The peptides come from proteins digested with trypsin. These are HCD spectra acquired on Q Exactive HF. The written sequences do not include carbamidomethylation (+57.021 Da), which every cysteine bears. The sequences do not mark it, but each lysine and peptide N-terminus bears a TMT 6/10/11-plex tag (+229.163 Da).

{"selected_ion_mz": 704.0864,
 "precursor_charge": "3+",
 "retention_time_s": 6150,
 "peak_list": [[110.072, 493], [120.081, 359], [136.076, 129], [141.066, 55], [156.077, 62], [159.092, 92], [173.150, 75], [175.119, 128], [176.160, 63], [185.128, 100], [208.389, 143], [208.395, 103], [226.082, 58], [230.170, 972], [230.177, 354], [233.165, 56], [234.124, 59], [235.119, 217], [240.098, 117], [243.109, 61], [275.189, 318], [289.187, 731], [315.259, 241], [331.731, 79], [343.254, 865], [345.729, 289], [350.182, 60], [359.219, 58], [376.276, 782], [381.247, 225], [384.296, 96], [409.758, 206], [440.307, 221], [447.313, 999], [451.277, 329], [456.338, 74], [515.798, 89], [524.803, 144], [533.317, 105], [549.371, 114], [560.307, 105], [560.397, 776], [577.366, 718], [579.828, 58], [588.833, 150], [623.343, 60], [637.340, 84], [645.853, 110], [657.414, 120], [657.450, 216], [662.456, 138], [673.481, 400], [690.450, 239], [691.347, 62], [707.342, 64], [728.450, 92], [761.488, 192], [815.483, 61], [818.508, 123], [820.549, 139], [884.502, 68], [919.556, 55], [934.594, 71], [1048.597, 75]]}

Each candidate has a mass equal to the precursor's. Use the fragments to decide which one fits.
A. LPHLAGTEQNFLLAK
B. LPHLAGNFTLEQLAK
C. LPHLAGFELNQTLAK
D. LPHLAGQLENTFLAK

A fits best. Matched fragment ions of the b and y series: 22 for A, 14 for B, 14 for C and 14 for D.

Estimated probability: 0.99
Peak identities: [(447.313, "y2"), (230.170, "tag ion"), (343.254, "b1"), (376.276, "y1"), (560.397, "y3"), (289.187, "b3²⁺"), (577.366, "b3"), (110.072, "immonium H"), (673.481, "y4"), (120.081, "immonium F"), (451.277, "b7-H2O²⁺"), (345.729, "b4²⁺"), (315.259, "a1"), (690.450, "b4"), (381.247, "b5²⁺"), (440.307, "b2"), (235.119, "PH internal"), (409.758, "b6²⁺"), (761.488, "b5"), (588.833, "b9²⁺"), (524.803, "b8²⁺"), (820.549, "y5"), (662.456, "a4"), (818.508, "b6"), (549.371, "a3"), (645.853, "b10²⁺"), (185.128, "LA internal"), (515.798, "b8-H2O²⁺"), (637.340, "b10-NH3²⁺"), (1048.597, "b8"), (934.594, "y6"), (884.502, "y14²⁺"), (243.109, "QN internal"), (579.828, "b9-H2O²⁺"), (919.556, "b7")]